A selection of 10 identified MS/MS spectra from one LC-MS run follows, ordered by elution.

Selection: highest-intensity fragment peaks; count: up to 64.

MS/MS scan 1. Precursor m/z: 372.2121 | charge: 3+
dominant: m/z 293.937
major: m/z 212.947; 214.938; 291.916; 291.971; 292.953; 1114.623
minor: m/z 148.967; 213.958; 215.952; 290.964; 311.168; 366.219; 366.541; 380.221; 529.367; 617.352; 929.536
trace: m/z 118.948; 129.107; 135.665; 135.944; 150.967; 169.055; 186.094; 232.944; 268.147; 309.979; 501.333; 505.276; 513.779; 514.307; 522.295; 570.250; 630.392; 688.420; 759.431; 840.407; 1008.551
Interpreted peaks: {"precursor-NH3³⁺": 366.541, "y7²⁺": 380.221, "y10-NH3²⁺": 513.779, "y10²⁺": 522.295, "y5": 617.352, "y7": 759.431, "b9": 840.407, "y9": 929.536}
Rank 1: ANGLAANLDKK
How sure: good, 90%
Theoretical neutral mass: 1113.6142 Da

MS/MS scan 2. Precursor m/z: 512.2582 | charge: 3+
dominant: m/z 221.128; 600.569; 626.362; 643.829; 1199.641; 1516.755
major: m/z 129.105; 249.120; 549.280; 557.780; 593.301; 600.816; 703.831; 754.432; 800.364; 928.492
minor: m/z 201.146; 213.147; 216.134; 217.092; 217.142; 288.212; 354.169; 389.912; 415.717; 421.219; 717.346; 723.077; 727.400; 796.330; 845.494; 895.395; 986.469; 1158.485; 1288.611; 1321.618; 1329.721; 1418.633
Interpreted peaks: {"a2": 221.128, "b2": 249.120, "y8-NH3²⁺": 549.280, "y8²⁺": 557.780, "y9²⁺": 593.301, "y10²⁺": 643.829, "y11²⁺": 717.346, "y6": 754.432, "y7": 928.492}
Rank 1: TFTAWC(pam)NSHLRK
How sure: firm, 99%
Theoretical neutral mass: 1533.7511 Da

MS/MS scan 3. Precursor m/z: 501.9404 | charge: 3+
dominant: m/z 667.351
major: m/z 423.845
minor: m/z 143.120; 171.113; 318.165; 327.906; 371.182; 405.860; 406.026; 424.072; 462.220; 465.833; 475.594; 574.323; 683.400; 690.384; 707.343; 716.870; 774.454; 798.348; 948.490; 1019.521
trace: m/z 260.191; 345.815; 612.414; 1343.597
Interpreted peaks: {"a2": 143.120, "b2": 171.113, "y9²⁺": 574.323, "y11²⁺": 667.351, "y6": 774.454, "y7": 948.490, "y8": 1019.521}
Rank 1: AVADKAC(pam)NC(pam)LLLK
How sure: good, 90%
Theoretical neutral mass: 1502.7949 Da
Protein match: phosphopyruvate hydratase (eno1a, A0A8C4I1K9)
Protein positions: 349-361

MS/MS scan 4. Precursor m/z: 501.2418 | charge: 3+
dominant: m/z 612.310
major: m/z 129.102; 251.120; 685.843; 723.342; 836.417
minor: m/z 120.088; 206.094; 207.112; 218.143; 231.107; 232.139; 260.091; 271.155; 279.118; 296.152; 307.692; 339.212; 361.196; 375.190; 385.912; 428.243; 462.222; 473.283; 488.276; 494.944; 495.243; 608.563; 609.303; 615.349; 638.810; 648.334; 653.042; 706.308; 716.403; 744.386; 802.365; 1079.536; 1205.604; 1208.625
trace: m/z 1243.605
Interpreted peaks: {"y2": 232.139, "a2": 251.120, "b2": 279.118, "y5-H2O²⁺": 296.152, "y4": 462.222, "precursor-H2O³⁺": 495.243, "y5": 609.303, "y11²⁺": 612.310, "y12²⁺": 685.843, "y6-NH3": 706.308, "y6": 723.342, "y7": 836.417, "y9": 1079.536, "y11-H2O": 1205.604}
Rank 1: MFSGDKINFTEGR
How sure: firm, 99%
Theoretical neutral mass: 1500.7031 Da

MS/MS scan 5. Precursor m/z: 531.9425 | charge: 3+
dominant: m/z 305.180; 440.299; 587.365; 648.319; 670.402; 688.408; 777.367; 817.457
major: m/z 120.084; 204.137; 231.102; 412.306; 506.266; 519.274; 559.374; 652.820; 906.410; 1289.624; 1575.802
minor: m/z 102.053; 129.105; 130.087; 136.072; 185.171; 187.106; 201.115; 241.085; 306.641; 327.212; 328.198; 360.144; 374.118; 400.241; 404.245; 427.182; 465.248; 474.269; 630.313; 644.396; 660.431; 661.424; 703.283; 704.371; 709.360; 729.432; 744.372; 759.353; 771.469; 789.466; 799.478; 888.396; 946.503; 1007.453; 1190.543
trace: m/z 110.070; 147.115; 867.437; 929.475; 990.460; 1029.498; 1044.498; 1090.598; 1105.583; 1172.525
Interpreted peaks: {"imm(F)": 120.084, "y1-NH3": 130.087, "y1": 147.115, "y2-NH3": 187.106, "y2": 204.137, "y3": 305.180, "b3": 327.212, "internal-EED": 374.118, "y4": 404.245, "a4": 412.306, "b4": 440.299, "b8-NH3²⁺": 465.248, "y5": 519.274, "a5": 559.374, "b5": 587.365, "y6-H2O": 630.313, "y6": 648.319, "b6-H2O": 670.402, "b6": 688.408, "y7-H2O": 759.353, "y7": 777.367, "a7": 789.466, "b7": 817.457, "y8-H2O": 888.396, "y8": 906.410, "b8-NH3": 929.475, "b8": 946.503, "y9": 1007.453, "b11": 1289.624}
Rank 1: RIGIFTEEEDVTGK
How sure: firm, 99%
Theoretical neutral mass: 1592.8046 Da

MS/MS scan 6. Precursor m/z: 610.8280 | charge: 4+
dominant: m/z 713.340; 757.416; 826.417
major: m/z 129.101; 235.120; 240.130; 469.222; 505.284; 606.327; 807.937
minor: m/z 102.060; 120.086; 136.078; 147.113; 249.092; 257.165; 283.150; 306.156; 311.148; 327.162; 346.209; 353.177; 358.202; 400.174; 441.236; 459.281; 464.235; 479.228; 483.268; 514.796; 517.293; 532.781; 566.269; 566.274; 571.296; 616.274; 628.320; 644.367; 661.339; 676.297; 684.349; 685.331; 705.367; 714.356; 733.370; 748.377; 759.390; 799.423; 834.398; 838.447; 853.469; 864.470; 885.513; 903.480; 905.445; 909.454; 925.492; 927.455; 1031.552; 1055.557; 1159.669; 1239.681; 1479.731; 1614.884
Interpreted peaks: {"y1-H2O": 129.101, "imm(Y)": 136.078, "y1": 147.113, "b2": 235.120, "b3": 306.156, "y3": 346.209, "internal-LTPE": 441.236, "b8²⁺": 464.235, "b4": 469.222, "internal-AYPF": 479.228, "y13³⁺": 505.284, "b5": 566.274, "precursor-H2O⁴⁺": 606.327, "y11²⁺": 644.367, "b12²⁺": 705.367, "b6": 713.340, "y13²⁺": 757.416, "y14-NH3²⁺": 799.423, "y14²⁺": 807.937, "b7": 826.417, "y15²⁺": 864.470, "y8": 903.480, "b8-H2O": 909.454, "b16-NH3²⁺": 925.492, "y10": 1159.669, "y14": 1614.884}
Rank 1: PHAYPFLTPEQKKELSDIAQK
How sure: firm, 99%
Theoretical neutral mass: 2439.2798 Da

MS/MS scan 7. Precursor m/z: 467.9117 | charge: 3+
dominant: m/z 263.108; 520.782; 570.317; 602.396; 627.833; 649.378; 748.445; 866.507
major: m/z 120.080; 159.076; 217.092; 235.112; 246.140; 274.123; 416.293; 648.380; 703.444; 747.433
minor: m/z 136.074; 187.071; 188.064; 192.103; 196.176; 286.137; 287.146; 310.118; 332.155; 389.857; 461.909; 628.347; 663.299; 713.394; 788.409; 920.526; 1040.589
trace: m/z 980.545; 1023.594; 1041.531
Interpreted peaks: {"imm(F)": 120.080, "imm(Y)": 136.074, "a2": 235.112, "b2": 263.108, "internal-VC(pam)": 274.123, "y3": 416.293, "precursor-H2O³⁺": 461.909, "y8²⁺": 520.782, "y9²⁺": 570.317, "y5": 602.396, "y10²⁺": 627.833, "y6": 703.444, "y7": 866.507}
Rank 1: FDVC(pam)YTSVLKR
How sure: firm, 99%
Theoretical neutral mass: 1400.7122 Da
Protein match: Phosphoglycerate mutase (pgam2, A0A8P4GI10)
Protein positions: 53-63

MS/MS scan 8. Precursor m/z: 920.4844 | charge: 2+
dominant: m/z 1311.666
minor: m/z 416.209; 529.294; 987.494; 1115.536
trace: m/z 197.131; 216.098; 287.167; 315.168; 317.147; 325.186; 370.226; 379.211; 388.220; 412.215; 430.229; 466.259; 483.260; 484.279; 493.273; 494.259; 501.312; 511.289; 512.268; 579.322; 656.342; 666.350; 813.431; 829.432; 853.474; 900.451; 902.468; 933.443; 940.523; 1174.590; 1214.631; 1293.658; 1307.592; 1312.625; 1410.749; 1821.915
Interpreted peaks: {"b2-H2O": 197.131, "internal-TN": 216.098, "internal-TNV": 315.168, "internal-TTN": 317.147, "internal-PVQ": 325.186, "y3": 379.211, "b4-H2O": 412.215, "b4": 430.229, "b5-H2O": 511.289, "b5-NH3": 512.268, "b5": 529.294, "y5": 579.322, "y12²⁺": 656.342, "y6": 666.350, "y15²⁺": 813.431, "y7": 829.432, "b8": 853.474, "y8": 900.451, "b9": 940.523, "y9": 987.494, "y10": 1115.536, "b11": 1174.590, "y11": 1214.631, "y12-H2O": 1293.658, "y12": 1311.666, "y13": 1410.749}
Rank 1: ITTNVPVQSAYSSIGFR
How sure: firm, 99%
Theoretical neutral mass: 1838.9527 Da

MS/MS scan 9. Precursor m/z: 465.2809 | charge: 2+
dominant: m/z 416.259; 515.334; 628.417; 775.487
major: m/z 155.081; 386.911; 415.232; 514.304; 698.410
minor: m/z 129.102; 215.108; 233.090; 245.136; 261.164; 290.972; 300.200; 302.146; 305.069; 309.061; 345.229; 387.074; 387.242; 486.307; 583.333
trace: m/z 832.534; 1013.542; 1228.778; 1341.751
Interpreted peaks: {"b2": 155.081, "b3": 302.146, "y3": 345.229, "a4": 387.242, "b4": 415.232, "y4": 416.259, "a5": 486.307, "b5": 514.304, "y5": 515.334, "y6": 628.417, "b7": 698.410, "y7": 775.487}
Rank 1: GPFLVALGR
How sure: firm, 99%
Theoretical neutral mass: 928.5494 Da
Protein match: LIM domain-binding protein 3 (A0A8C4HX73)
Protein positions: 450-458

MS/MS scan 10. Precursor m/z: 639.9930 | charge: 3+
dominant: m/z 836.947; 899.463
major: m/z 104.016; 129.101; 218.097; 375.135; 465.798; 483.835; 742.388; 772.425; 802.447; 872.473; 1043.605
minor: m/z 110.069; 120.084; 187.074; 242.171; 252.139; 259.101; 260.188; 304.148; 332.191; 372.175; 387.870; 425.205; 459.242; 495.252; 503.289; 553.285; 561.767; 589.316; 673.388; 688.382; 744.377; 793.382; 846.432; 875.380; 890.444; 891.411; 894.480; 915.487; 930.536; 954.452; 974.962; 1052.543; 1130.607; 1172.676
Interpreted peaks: {"y1-H2O": 129.101, "a2": 218.097, "b3": 375.135, "y13²⁺": 772.425, "y7": 802.447, "y14²⁺": 836.947, "y15²⁺": 872.473, "y8": 930.536, "y10": 1172.676}
Rank 1: C(pam)AELEEELKNVTNNLK
How sure: good, 90%
Theoretical neutral mass: 1916.9513 Da
Protein match: Tropomyosin alpha-1 chain (tpm3, A0A8C4IJU4)
Protein positions: 240-255

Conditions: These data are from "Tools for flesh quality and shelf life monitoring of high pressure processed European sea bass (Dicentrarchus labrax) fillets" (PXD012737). Sample origin: Dicentrarchus labrax. The study tests how high pressure processing (600 MPa, 25 °C, 5 min) affects the quality and shelf life of European sea bass fillets stored at 2 °C, compared with unprocessed control fillets. Label-free SWATH-MS proteomics was run on pooled myofibrillar and sarcoplasmic protein extracts from control and processed fillets after short-term and long-term storage. Experimental condition: run type: pooled QC. Digestion was done with trypsin. Measured on TripleTOF 5600.